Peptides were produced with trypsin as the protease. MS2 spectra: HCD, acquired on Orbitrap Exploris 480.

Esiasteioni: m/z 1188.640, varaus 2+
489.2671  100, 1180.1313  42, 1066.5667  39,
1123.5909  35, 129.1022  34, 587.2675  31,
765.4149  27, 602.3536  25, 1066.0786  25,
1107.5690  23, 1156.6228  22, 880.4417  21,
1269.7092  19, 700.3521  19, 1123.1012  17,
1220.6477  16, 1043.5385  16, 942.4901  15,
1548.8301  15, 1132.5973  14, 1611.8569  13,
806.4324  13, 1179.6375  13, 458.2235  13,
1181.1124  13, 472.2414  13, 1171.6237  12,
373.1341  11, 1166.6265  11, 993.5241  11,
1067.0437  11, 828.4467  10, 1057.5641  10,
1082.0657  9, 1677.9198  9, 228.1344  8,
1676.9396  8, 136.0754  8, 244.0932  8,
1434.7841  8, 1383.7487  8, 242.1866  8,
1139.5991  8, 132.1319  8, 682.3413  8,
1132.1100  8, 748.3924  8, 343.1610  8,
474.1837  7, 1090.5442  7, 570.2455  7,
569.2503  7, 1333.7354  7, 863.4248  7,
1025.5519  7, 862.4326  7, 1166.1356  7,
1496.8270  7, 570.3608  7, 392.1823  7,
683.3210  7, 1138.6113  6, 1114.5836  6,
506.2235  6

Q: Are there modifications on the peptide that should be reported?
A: No modification to report.

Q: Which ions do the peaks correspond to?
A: 136.0754 imm Y; 228.1344 y2-18; 242.1866 internal LK; 244.0932 internal NE; 343.1610 y3-18; 373.1341 internal NEE; 392.1823 internal LDY; 458.2235 b4; 472.2414 y4-17; 474.1837 internal TNEE; 489.2671 y4; 506.2235 internal NLDY; 570.2455 b5-17; 587.2675 b5; 602.3536 y5; 682.3413 b6-18; 683.3210 b6-17; 700.3521 b6; 748.3924 y6-17; 765.4149 y6; 806.4324 b14^2; 828.4467 b7; 862.4326 y7-18; 880.4417 y7; 942.4901 b8; 993.5241 y8; 1043.5385 b9; 1057.5641 b18-17^2; 1066.0786 b18^2; 1090.5442 y9-17; 1107.5690 y9; 1114.5836 b19-17^2; 1123.5909 y19-17^2; 1138.6113 b10-18; 1139.5991 b10-17; 1156.6228 b10; 1179.6375 precursor-18^2; 1180.1313 precursor-17^2; 1220.6477 y10; 1269.7092 b11; 1333.7354 y11; 1383.7487 b12; 1434.7841 y12; 1496.8270 b13; 1548.8301 y13; 1611.8569 b14

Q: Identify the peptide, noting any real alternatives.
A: LTNEELKNTLLNLDYIKDNL, confident, 99%

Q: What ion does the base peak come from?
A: It is y4 at m/z 489.2671: the last 4 residues (KDNL), charge 1+.

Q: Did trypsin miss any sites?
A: After K7 and K17; 2 in total.

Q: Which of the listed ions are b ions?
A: b4, b5, b6, b7, b8, b9, b10, b11, b12, b13, b14 and b18.

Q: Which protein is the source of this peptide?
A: UDP-glucose 4-epimerase (Celly_2633, F0R9V5, Cellulophaga lytica), residues 315 to 334.